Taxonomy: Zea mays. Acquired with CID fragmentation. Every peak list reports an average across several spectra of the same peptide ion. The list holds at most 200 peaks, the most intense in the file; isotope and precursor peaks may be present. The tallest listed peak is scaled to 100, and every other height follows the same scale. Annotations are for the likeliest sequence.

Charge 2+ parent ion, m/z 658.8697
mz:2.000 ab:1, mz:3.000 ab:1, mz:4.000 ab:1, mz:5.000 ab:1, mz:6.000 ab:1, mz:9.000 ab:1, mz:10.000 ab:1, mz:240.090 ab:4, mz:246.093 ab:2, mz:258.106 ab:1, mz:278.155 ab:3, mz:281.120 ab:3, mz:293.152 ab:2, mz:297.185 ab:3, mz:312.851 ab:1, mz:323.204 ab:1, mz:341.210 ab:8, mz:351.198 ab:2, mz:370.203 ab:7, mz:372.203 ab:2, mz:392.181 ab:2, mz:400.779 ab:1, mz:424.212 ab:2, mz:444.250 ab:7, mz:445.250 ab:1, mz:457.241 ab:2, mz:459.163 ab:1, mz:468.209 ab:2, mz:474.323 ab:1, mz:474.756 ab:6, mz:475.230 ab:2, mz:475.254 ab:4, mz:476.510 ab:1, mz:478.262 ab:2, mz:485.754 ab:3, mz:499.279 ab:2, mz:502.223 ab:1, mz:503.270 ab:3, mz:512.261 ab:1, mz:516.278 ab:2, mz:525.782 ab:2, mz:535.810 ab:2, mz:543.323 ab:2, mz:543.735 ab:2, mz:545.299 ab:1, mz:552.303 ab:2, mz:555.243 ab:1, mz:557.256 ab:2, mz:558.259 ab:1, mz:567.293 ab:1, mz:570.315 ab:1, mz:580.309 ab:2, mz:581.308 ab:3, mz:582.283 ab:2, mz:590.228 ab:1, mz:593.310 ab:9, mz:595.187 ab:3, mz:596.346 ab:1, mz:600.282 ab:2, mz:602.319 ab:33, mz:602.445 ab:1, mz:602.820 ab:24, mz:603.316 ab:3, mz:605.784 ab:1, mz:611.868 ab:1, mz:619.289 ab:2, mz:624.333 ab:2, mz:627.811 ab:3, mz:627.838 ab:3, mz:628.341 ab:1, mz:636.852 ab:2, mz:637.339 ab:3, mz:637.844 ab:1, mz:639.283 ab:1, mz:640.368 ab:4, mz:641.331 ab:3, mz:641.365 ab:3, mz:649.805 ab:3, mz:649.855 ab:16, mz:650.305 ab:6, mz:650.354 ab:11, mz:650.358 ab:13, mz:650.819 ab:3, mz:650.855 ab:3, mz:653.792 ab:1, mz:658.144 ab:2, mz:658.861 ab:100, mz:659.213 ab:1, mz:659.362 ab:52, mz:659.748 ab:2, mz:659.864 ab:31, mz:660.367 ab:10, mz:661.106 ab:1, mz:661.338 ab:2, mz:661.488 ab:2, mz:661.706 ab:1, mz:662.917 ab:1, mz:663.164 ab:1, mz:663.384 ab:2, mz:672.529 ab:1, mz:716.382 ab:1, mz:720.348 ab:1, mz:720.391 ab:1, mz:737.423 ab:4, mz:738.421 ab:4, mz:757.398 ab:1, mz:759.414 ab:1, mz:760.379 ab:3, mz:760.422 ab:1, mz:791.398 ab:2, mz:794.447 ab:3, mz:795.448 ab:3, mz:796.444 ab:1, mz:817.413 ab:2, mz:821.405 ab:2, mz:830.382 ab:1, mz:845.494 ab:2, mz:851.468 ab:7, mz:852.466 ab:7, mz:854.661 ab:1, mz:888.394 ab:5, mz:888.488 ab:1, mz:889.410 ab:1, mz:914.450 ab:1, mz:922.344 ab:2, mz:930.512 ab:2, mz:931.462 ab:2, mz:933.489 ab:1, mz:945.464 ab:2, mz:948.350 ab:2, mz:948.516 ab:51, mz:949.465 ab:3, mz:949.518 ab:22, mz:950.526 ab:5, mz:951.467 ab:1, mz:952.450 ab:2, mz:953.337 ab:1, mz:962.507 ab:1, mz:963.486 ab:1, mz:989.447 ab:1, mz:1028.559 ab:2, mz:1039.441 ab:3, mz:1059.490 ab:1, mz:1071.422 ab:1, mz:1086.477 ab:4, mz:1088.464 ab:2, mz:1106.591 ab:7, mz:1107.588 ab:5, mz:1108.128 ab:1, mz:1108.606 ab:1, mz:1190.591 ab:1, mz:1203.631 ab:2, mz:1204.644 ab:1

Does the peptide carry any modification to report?
Modifications to report: none.

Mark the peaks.
351.198 b4-H2O, 444.250 y4, 445.250 y4 M+1, 474.756 y10++, 475.254 y10++ M+1, 516.278 y11-H2O++, 543.323 y5, 552.303 a7, 580.309 b7, 593.310 y13-H2O++, 602.319 y13++, 602.820 y13++ M+1, 603.316 y13++ M+2, 640.368 y6, 649.855 prec-H2O++, 650.354 prec-H2O++ M+1, 650.358 prec-H2O++ M+1, 650.855 prec-H2O++ M+2, 658.861 prec++, 659.362 prec++ M+1, 659.864 prec++ M+2, 660.367 prec++ M+3, 720.391 y7-NH3, 737.423 y7, 794.447 y8, 795.448 y8 M+1, 796.444 y8 M+2, 851.468 y9, 852.466 y9 M+1, 930.512 y10-H2O, 948.516 y10, 949.518 y10 M+1, 950.526 y10 M+2, 1106.591 y12, 1107.588 y12 M+1, 1108.606 y12 M+2, 1203.631 y13, 1204.644 y13 M+1

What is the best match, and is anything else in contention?
* IPGTPGGPPVTAPR - secure

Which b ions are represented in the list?
b7.

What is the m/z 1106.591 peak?
m/z 1106.591 is y12: the last 12 residues (GTPGGPPVTAPR), charge 1+.